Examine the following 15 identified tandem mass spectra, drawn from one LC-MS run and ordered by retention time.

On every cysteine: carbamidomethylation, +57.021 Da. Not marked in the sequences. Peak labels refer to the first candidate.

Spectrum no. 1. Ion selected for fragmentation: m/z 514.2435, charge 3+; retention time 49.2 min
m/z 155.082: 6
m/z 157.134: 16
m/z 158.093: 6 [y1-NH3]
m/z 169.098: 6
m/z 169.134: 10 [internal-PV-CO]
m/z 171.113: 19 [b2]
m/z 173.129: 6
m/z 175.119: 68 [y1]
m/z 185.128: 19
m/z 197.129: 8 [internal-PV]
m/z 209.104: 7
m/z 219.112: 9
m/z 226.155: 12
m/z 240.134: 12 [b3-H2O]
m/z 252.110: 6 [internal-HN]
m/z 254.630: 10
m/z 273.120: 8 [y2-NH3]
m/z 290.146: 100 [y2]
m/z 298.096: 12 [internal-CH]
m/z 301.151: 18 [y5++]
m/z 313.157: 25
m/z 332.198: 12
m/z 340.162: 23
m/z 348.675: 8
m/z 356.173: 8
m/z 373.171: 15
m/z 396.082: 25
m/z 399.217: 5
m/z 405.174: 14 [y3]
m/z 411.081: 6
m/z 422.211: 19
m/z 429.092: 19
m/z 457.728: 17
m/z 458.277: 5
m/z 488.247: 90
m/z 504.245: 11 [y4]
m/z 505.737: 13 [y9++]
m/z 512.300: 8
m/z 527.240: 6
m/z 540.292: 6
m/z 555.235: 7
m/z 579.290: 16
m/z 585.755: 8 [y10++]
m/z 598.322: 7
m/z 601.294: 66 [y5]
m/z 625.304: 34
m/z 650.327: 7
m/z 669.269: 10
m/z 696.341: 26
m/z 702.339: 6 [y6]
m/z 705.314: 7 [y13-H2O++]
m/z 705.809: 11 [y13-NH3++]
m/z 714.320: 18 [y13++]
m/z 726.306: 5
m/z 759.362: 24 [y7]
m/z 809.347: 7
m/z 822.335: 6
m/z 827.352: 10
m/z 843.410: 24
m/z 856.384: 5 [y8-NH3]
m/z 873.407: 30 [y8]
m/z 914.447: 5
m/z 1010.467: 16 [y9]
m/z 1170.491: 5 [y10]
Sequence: IGSLCHNGTPVDDR
Reliability: firm
Other possibilities: -
Calculated mass: 1539.7100 Da
Explained intensity: 48%
Source protein: 2`,3`-cyclic-nucleotide 2`-phosphodiesterase, putative (SPO3542, Q5LMM1)

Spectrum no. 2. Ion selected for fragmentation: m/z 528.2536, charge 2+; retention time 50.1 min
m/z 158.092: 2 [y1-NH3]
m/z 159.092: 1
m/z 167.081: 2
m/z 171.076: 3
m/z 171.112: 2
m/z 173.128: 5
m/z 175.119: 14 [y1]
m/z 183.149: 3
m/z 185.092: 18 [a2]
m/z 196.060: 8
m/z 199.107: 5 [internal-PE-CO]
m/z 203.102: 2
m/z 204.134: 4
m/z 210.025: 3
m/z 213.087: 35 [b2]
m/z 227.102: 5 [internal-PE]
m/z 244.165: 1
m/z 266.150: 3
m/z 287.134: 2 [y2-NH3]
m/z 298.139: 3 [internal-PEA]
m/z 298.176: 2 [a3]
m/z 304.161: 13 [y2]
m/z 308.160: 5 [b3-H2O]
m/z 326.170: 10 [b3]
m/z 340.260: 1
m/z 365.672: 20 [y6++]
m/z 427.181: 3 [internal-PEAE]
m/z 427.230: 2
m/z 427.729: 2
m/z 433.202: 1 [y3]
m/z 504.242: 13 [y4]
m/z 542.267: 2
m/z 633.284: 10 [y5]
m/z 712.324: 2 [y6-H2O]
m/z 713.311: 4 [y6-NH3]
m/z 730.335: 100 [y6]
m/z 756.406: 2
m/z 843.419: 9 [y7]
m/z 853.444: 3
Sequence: DPLPEAEER
Reliability: firm
Other possibilities: -
Calculated mass: 1054.4931 Da
Explained intensity: 85%
Source protein: Ferredoxin (SPO1419, Q5LTJ5)

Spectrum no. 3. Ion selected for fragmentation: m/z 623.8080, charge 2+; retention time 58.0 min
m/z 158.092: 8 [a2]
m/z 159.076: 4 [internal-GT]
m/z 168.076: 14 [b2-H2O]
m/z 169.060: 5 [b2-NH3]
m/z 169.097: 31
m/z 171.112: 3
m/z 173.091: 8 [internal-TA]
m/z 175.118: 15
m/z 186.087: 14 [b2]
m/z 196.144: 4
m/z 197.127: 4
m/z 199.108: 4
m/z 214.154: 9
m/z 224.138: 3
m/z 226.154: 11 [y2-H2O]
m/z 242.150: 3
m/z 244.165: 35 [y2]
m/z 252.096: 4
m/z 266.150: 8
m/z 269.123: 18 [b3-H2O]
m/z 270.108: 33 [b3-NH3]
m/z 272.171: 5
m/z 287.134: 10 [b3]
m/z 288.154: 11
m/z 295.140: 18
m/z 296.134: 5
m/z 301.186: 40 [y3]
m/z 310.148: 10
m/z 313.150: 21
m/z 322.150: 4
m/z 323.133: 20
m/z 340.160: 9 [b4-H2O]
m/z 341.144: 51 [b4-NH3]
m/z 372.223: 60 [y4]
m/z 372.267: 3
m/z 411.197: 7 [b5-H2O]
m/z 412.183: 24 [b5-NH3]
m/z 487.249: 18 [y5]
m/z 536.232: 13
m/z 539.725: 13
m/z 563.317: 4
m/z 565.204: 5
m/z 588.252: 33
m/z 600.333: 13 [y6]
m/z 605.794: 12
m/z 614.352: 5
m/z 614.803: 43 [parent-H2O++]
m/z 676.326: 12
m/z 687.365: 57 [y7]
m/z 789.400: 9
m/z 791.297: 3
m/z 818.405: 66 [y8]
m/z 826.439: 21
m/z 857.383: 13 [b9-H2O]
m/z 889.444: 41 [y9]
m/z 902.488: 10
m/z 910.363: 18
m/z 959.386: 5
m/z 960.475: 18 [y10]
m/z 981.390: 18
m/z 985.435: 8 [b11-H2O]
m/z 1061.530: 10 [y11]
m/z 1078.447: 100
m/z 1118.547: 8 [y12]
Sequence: QGTAAMSLDAGPK
Reliability: firm
Other possibilities: -
Calculated mass: 1245.6023 Da
Explained intensity: 58%
Source protein: ABC transporter, ATP-binding protein (SPO2488, Q5LQK1)

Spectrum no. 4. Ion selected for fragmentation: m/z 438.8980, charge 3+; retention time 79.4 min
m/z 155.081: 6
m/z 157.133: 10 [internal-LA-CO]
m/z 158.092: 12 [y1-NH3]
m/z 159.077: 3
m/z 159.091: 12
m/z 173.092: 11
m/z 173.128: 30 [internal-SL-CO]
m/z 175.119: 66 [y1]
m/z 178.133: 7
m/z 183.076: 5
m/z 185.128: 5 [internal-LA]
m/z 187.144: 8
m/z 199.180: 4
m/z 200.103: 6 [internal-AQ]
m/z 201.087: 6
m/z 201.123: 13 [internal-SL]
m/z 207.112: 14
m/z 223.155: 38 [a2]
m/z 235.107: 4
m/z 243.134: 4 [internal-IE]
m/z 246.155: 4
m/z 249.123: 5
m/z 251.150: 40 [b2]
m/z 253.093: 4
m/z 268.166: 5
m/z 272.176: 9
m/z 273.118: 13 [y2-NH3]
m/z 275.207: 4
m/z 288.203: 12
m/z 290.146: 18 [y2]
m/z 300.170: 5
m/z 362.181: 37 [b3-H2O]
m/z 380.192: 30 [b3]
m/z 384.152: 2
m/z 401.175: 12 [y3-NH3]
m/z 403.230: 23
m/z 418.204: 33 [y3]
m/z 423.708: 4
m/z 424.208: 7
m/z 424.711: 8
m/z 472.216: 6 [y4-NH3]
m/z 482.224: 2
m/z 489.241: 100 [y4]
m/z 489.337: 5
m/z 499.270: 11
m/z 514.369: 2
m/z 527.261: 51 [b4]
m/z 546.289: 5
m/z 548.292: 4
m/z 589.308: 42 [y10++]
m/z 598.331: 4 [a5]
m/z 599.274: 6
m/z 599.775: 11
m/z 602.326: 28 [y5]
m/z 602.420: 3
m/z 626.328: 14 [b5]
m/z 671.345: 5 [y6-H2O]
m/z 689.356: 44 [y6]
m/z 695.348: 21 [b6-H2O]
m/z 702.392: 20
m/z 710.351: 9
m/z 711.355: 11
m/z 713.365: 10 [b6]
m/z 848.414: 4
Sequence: HIEFVSLAQDR
Reliability: firm
Other possibilities: -
Calculated mass: 1313.6728 Da
Explained intensity: 72%
Source protein: Heat-inducible transcription repressor HrcA (hrcA, Q5LWF5)

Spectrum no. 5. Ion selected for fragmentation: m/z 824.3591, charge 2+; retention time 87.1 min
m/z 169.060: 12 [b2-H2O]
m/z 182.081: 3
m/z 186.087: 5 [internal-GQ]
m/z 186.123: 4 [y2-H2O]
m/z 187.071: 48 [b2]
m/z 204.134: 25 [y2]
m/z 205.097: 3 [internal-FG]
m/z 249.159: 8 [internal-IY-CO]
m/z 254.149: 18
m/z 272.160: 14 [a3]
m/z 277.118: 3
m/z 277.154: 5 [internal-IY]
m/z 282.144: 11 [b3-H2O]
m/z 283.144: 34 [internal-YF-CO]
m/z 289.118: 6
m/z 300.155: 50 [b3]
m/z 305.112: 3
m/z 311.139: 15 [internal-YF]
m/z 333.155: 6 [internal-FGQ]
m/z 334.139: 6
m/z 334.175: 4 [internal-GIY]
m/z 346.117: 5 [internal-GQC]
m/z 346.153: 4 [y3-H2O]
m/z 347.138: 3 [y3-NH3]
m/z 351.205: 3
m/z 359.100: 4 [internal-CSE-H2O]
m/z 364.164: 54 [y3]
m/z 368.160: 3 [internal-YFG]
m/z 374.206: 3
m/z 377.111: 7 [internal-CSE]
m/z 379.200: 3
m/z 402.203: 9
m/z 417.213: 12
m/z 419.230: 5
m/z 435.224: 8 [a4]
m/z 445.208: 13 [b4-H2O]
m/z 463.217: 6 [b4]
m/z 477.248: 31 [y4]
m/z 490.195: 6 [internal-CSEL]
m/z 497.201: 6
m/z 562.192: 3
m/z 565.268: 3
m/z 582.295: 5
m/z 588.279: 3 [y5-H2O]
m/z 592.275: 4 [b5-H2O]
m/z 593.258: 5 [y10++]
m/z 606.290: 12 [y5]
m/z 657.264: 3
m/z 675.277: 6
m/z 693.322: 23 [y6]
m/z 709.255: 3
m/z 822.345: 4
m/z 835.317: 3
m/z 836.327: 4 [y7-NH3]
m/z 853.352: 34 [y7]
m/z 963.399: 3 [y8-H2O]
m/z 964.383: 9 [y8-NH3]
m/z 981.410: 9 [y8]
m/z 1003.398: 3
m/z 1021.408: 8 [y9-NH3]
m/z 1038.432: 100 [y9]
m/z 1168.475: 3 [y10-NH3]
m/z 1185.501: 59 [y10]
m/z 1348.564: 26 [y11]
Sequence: EGIYFGQCSELCGK
Reliability: firm
Other possibilities: -
Calculated mass: 1646.7069 Da
Explained intensity: 86%
Source protein: Cytochrome c oxidase subunit 2 (ctaC, Q5LNX7)

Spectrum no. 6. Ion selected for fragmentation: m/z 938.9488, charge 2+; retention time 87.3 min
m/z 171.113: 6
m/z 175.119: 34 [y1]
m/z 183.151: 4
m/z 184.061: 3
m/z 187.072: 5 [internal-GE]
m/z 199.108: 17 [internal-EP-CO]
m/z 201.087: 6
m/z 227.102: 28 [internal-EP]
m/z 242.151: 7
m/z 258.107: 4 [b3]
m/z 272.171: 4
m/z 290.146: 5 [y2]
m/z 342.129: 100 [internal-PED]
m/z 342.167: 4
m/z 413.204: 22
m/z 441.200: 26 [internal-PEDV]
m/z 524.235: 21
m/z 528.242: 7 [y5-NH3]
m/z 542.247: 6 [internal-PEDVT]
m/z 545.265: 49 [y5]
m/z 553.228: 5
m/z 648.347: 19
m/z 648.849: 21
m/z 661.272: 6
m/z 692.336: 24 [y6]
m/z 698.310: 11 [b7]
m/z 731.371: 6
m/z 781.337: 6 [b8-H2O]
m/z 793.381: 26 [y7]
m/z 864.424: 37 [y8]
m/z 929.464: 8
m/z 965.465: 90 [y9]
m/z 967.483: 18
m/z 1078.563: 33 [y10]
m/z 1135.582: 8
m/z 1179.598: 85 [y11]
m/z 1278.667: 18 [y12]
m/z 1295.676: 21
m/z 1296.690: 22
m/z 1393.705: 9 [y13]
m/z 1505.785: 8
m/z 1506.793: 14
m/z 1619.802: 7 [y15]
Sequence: AGEPEDVTITATFPASDR
Reliability: firm
Other possibilities: -
Calculated mass: 1875.8850 Da
Explained intensity: 73%
Source protein: Efflux transporter, RND family, MFP subunit (SPO0920, Q5LUY2)

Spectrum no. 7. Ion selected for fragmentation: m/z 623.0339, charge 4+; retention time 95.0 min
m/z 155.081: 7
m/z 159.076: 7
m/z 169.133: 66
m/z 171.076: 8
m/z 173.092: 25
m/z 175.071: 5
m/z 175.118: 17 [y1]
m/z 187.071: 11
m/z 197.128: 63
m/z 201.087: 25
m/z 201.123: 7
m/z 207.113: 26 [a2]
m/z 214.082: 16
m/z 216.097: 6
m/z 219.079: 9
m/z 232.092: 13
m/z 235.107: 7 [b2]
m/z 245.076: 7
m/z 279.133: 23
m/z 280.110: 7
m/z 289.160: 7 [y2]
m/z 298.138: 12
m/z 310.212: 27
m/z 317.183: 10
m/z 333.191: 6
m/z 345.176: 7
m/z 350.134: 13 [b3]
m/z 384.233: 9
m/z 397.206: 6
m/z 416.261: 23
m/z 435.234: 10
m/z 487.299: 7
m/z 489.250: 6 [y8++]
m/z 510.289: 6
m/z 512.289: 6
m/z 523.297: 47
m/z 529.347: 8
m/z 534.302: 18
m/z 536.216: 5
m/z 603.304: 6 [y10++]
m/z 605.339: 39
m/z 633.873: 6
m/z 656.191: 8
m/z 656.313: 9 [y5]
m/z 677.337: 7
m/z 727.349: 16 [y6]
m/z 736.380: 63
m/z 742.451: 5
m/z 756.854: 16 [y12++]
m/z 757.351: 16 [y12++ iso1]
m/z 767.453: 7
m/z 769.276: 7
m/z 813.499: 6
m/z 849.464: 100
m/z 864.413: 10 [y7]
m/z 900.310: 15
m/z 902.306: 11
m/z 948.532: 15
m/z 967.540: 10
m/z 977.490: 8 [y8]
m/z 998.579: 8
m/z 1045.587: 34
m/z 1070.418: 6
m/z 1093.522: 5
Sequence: AYDAAGADEICFLDIHATHENR
Reliability: good
Other possibilities: -
Calculated mass: 2488.1077 Da
Explained intensity: 15%
Source protein: Imidazole glycerol phosphate synthase subunit HisF (hisF, Q5LU99)
Likely co-fragmented peptide: DMGGAANVLGLAR/2 at m/z 622.82, with y4 416.26, y5 529.35, y7 742.45, y8 813.50, y11 998.58

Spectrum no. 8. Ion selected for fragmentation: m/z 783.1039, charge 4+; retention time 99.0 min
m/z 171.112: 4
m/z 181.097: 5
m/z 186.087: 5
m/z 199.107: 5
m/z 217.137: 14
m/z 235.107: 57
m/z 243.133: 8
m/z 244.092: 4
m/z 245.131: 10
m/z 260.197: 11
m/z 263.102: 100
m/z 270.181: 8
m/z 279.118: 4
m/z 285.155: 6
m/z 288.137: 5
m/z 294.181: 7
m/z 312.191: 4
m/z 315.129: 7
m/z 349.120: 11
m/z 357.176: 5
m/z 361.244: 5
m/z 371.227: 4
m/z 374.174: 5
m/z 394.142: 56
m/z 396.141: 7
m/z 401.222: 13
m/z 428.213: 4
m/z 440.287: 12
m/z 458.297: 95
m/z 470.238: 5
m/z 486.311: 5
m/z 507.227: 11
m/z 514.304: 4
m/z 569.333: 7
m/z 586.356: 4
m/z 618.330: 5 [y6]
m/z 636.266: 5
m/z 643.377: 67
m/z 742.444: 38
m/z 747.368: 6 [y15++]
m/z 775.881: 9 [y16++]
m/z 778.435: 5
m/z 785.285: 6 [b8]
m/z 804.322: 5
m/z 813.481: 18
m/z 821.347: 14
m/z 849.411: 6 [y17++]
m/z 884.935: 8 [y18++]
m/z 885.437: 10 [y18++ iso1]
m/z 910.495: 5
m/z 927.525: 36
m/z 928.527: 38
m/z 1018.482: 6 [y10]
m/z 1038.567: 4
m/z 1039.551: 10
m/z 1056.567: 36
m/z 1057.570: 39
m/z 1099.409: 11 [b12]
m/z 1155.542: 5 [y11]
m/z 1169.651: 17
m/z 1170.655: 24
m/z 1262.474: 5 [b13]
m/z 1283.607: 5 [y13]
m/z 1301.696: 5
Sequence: HDGMSAGEAGADYVAFGPIGAHGLDDGSVAER
Reliability: good
Other possibilities: -
Calculated mass: 3128.3894 Da
Explained intensity: 8%
Source protein: Thiamine-phosphate pyrophosphorylase, putative (SPO2056, Q5LRR9)
Likely co-fragmented peptide: DFMLENAVGQPTIK/2 at m/z 781.90, with y2 260.20, b2 263.10, y3 361.24, b3 394.14, y4 458.30, b4 507.23, y5 586.36, b5 636.27, y6 643.38, y7 742.44, y8 813.48, b7 821.35, y9 927.53, y10 1056.57, y11 1169.65

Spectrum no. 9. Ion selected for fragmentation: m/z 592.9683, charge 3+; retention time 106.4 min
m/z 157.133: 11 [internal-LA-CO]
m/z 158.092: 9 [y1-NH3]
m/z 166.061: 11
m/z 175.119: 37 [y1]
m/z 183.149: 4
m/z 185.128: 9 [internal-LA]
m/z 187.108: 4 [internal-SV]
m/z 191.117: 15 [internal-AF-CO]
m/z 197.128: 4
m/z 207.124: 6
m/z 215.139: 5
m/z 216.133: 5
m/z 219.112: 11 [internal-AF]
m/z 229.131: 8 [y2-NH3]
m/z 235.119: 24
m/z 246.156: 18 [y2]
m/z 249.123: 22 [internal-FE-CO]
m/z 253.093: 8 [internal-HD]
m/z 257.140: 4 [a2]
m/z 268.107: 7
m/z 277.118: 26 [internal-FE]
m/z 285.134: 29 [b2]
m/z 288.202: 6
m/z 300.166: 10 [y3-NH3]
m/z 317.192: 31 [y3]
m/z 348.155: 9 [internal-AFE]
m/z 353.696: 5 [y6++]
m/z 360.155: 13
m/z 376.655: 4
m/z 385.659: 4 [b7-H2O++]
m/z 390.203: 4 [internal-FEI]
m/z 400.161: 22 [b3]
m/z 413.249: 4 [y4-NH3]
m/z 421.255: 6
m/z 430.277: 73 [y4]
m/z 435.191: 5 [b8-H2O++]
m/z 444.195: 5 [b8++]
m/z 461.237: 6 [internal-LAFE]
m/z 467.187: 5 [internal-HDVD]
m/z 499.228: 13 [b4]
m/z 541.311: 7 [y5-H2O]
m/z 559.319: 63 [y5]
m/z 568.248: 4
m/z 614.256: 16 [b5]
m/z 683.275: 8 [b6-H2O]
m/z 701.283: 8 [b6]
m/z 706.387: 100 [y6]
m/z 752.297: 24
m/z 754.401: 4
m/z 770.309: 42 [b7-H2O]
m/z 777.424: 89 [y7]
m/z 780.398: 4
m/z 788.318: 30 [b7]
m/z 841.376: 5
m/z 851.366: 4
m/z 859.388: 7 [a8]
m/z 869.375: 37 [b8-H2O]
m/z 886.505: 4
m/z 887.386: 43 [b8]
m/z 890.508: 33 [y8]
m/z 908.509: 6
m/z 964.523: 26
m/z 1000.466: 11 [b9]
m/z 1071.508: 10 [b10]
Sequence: FHDVDSSVLAFEIAAR
Reliability: firm
Other possibilities: -
Calculated mass: 1775.8842 Da
Explained intensity: 84%
Source protein: Elongation factor G (fusA, Q5LMR4)

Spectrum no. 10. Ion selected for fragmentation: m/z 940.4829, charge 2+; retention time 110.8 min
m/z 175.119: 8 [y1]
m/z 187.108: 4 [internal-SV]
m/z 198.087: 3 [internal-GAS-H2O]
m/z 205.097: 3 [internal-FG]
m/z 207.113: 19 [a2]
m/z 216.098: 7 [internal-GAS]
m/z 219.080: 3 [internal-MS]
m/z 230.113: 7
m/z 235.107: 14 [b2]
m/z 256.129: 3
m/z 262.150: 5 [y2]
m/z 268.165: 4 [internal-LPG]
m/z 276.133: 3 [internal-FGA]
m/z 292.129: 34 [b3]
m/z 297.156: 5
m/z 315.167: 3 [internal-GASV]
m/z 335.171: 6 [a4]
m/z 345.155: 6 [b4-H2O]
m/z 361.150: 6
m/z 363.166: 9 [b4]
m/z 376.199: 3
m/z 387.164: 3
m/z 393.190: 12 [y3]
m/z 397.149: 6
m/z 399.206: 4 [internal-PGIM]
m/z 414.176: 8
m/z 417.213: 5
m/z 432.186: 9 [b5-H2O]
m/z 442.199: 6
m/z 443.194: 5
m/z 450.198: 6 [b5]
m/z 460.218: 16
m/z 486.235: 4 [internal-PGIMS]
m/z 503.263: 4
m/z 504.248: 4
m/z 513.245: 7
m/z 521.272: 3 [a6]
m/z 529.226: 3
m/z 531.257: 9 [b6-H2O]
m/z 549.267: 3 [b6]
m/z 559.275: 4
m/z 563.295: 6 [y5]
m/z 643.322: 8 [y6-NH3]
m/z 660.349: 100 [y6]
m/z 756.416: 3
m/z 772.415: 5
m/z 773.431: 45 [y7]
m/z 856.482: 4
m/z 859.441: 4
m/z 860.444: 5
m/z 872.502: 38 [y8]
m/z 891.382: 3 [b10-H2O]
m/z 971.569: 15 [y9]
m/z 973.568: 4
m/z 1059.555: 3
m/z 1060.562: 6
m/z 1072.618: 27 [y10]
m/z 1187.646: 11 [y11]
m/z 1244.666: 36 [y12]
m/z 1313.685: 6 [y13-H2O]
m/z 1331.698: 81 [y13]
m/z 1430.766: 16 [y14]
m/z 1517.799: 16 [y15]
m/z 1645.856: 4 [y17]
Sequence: SFGASVSGDTVVLPGIMSR
Reliability: firm
Other possibilities: -
Calculated mass: 1878.9509 Da
Explained intensity: 82%
Source protein: inorganic diphosphatase (ppaC, Q5LNQ6)

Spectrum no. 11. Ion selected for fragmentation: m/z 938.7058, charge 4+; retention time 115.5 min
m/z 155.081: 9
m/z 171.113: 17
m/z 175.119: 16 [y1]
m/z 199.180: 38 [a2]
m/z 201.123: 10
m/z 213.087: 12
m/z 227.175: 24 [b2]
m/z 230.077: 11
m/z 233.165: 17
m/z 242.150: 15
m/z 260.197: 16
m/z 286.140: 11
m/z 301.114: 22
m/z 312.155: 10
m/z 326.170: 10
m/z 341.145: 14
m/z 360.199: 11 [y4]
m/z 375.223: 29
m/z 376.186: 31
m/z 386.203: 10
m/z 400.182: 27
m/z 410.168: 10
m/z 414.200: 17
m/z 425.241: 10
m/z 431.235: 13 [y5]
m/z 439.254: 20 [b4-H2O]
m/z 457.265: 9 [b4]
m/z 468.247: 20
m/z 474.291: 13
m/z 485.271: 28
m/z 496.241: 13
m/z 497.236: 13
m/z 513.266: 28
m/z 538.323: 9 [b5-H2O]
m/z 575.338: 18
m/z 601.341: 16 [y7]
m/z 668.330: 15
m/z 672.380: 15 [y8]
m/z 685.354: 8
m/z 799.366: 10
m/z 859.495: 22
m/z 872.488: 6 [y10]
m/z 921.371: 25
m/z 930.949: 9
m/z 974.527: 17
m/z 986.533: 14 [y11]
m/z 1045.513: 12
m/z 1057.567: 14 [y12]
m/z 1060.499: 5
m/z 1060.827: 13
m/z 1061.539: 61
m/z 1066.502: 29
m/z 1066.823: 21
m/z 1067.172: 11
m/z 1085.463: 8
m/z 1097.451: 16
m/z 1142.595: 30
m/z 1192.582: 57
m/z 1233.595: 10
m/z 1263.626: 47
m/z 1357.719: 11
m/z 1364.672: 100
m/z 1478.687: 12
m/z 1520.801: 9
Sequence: LIETVPGADDVIFATHCHNDLGM[+15.9949]ATANSLAAVAGGAR
Reliability: good
Other possibilities: -
Calculated mass: 3750.8094 Da
Explained intensity: 17%
Source protein: 2-isopropylmalate synthase (leuA, Q5LWC0)
Likely co-fragmented peptide: VADNITAMSDGNLTVDLK/2 at m/z 938.97, with b2 171.11, y2 260.20, b3 286.14, y3 375.22, b4 400.18, y4 474.29, b5 513.27, y5 575.34, b7 685.35, y10 1061.54, y11 1192.58, y12 1263.63, y13 1364.67

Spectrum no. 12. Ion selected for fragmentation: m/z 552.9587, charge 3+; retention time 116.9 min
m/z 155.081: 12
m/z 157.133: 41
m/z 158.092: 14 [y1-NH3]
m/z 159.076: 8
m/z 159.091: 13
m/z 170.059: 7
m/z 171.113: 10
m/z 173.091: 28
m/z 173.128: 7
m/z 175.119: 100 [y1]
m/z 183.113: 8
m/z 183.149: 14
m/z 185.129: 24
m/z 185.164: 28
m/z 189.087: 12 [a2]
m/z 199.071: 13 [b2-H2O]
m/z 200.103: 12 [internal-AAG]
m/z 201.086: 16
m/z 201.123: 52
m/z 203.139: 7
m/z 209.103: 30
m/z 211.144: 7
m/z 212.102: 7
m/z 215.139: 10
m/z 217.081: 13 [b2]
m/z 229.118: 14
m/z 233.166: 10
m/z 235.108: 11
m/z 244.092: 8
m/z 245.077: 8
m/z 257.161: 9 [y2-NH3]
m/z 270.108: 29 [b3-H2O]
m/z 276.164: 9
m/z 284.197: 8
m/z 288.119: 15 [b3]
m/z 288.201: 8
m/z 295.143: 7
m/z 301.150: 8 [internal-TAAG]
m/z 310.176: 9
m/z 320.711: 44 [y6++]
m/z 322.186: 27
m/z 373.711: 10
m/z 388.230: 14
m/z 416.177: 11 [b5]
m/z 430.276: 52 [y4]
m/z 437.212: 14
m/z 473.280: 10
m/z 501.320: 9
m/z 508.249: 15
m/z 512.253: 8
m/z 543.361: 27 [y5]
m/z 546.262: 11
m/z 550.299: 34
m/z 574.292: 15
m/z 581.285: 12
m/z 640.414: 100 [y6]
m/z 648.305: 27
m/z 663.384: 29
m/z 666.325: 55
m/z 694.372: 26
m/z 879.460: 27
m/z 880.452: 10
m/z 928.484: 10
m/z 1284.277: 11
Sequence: DTAAGIEMDLPLGVVR
Reliability: good
Other possibilities: -
Calculated mass: 1655.8553 Da
Explained intensity: 37%
Source protein: Peptidoglycan binding domain protein (SPO1354, Q5LTQ9)
Likely co-fragmented peptide: AHILDLTDLGTAFDR/3 at m/z 553.29, with b2 209.10, b3 322.19, y3 437.21, y4 508.25, b5 550.30, b6 663.38, y6 666.33, b8 879.46

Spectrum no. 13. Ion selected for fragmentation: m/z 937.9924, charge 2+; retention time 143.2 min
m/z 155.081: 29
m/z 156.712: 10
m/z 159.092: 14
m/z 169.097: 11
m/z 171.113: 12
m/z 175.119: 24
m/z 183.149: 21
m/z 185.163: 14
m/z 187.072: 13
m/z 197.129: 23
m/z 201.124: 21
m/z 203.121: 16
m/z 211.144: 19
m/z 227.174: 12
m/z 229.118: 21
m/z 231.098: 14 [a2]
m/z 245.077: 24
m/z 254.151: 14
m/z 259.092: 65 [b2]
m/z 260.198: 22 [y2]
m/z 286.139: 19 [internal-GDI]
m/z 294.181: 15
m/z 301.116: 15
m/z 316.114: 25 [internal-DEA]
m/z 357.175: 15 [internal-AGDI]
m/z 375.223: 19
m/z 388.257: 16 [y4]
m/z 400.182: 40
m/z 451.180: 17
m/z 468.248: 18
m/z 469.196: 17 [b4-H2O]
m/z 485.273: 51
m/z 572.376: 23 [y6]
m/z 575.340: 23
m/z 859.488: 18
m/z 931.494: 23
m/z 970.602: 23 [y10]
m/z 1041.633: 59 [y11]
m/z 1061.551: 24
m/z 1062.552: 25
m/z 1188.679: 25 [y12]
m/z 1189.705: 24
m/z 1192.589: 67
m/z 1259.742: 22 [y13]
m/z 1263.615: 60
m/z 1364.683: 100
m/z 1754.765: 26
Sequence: EEIDEAFAGDIIALAGLK
Reliability: good
Other possibilities: -
Calculated mass: 1873.9673 Da
Explained intensity: 29%
Source protein: Elongation factor G (fusA, Q5LMR4)

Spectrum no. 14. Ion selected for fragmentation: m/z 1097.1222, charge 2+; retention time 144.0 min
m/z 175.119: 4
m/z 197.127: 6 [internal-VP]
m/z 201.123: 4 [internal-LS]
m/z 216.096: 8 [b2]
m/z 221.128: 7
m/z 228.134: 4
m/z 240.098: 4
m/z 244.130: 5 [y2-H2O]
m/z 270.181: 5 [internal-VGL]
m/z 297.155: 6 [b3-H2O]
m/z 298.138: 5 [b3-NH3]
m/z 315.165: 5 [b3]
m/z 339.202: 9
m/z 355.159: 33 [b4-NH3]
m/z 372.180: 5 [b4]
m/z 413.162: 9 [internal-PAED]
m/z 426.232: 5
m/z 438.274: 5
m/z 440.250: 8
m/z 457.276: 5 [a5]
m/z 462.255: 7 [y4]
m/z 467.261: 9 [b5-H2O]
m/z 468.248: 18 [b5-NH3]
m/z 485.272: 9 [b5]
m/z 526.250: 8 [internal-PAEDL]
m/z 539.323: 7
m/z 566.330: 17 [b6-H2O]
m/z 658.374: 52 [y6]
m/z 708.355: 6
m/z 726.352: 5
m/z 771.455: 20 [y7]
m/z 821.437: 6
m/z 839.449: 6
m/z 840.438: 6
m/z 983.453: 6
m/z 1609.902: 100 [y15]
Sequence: QSVGLVPAEDLSLLLPVLSDK
Reliability: good
Other possibilities: -
Calculated mass: 2192.2304 Da
Explained intensity: 79%
Source protein: serine-type D-Ala-D-Ala carboxypeptidase (SPO2739, Q5LPW0)

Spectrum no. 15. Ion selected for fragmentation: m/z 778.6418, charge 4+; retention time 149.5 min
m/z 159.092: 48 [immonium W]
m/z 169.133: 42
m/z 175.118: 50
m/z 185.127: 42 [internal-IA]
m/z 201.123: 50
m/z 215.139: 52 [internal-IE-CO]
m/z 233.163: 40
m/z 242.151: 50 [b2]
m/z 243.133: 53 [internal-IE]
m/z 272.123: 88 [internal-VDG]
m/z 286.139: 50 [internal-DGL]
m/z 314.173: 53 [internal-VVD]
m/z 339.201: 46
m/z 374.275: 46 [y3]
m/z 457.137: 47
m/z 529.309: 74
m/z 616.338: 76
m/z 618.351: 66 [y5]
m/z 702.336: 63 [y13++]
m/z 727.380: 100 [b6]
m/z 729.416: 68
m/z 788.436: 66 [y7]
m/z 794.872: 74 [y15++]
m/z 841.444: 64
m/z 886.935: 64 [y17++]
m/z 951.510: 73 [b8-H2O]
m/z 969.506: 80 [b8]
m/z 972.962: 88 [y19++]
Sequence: QIADWIIEVVDGLAANGEDANEAVEDKVK
Reliability: good
Other possibilities: -
Calculated mass: 3110.5408 Da
Explained intensity: 67%
Source protein: Serine hydroxymethyltransferase (glyA1, Q5LPA8)

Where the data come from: Species in the dataset: Alteromonas macleodii and Ruegeria pomeroyi DSS-3. Conditions of this sample: strain: DSS-3; material: cells; medium: acetate. Proteins were subjected to digestion with trypsin. Acquisition instrument: Orbitrap Fusion.